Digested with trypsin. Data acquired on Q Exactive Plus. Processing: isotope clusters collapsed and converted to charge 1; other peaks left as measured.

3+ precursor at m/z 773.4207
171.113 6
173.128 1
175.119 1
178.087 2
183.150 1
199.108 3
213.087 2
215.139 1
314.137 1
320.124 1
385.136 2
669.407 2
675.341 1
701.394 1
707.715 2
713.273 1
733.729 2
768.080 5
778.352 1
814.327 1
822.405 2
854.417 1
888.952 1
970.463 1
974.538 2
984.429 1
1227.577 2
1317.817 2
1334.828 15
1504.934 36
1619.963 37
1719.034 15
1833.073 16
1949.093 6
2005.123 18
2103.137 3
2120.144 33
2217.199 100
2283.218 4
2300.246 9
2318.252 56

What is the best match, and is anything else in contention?
TPN(deam)GDNVDGIPVILSRPINLGR
Confidence: 0.98

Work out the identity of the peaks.
171.113 a2
175.119 y1
199.108 b2
213.087 int PN(deam)
314.137 b3
385.136 int PN(deam)GD
669.407 y6
814.327 b8
984.429 b10
1334.828 y12
1504.934 y14
1619.963 y15
1719.034 y16
1833.073 y17
2005.123 y19
2103.137 y20-17
2120.144 y20
2217.199 y21
2318.252 precursor

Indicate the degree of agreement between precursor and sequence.
m/z (calc) = 773.4203; error = +0.5 ppm.

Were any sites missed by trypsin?
None were missed.

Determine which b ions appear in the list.
b2, b3, b8 and b10.